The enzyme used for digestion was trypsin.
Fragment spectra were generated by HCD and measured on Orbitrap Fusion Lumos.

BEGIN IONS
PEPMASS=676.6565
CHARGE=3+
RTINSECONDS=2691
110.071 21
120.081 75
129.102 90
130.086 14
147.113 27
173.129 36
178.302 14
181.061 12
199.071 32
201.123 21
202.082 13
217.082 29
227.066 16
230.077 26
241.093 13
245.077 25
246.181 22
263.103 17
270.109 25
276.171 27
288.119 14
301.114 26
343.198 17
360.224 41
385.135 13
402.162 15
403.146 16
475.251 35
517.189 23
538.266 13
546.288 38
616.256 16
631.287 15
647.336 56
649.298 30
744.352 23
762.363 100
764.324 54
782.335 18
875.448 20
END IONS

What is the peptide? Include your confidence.
EDFKFDLGNSLDTADNVK
Confidence in the match: near certain, 99%

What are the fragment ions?
762.36 -> y7; 129.10 -> y1-H2O; 120.08 -> immonium F; 647.34 -> y6; 764.32 -> b6-H2O; 360.22 -> y3; 546.29 -> y5; 173.13 -> int. SL-CO; 475.25 -> y4; 649.30 -> b5-H2O; 217.08 -> a2; 147.11 -> y1; 276.17 -> int. FK; 301.11 -> int. ADN; 230.08 -> int. DN; 245.08 -> b2; 270.11 -> int. DTA-H2O; 744.35 -> y7-H2O; 246.18 -> y2; 201.12 -> int. SL; 875.45 -> y8; 782.34 -> b6; 343.20 -> y3-NH3; 263.10 -> int. DF; 403.15 -> int. DTAD; 227.07 -> b2-H2O; 402.16 -> int. TADN; 288.12 -> int. DTA; 130.09 -> y1-NH3; 538.27 -> int. DFKF; 202.08 -> int. NS

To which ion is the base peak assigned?
The peak at m/z 762.363 is assigned to y7, which represents the last 7 residues (DTADNVK), charge 1+.

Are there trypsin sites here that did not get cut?
The peptide has 1, after K4.